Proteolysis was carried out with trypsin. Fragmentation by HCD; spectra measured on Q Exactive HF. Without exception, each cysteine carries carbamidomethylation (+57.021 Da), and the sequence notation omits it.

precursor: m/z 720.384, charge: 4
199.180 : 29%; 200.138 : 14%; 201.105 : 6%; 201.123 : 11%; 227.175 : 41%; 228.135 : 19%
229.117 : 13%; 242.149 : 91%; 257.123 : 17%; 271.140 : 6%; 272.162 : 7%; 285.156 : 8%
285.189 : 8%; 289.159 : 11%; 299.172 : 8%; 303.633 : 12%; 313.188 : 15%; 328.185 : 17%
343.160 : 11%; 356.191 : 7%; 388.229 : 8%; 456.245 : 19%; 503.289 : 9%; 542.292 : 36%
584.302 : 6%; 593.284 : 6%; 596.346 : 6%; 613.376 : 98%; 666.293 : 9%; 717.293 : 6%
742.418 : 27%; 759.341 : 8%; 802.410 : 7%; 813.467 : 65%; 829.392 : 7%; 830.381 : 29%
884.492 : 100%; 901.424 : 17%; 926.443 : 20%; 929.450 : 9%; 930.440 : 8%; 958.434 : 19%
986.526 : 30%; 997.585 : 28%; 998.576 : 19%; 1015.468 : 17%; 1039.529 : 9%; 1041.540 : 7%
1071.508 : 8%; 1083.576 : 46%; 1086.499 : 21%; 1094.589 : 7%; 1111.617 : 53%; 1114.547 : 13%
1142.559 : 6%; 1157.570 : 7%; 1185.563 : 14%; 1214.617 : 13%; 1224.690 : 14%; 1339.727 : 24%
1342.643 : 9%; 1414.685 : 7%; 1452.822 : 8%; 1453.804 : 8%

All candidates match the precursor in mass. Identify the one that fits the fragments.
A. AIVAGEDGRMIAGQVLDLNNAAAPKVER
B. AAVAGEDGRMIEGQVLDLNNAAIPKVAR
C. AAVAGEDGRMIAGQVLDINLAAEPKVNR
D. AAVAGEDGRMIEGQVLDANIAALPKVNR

Answer C: AAVAGEDGRMIAGQVLDINLAAEPKVNR.

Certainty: 99%
Annotation:
int(QV-28)	200.138
int(LD-28)	201.123
int(QV)	228.135
int(LD)	229.117
b3	242.149
int(AGQ)	257.123
int(GQV)	285.156
a4	285.189
y2	289.159
int(NLA)	299.172
b4	313.188
int(VLD)	328.185
int(DIN)	343.160
int(AGQV)	356.191
y3	388.229
int(QVLD)	456.245
y5-17	596.346
y5	613.376
y6	742.418
y7	813.467
y8	884.492
a10	930.440
b10	958.434
y9	997.585
b11	1071.508
y10-17	1094.589
y10	1111.617
b12	1142.559
y11	1224.690
y12	1339.727
y13	1452.822
Probable second peptide in the scan: IIMPPSALDQLSR, charge 2, m/z 720.90; its peaks: b2 227.175, y4 503.289, y9 986.526, y10 1083.576, y11 1214.617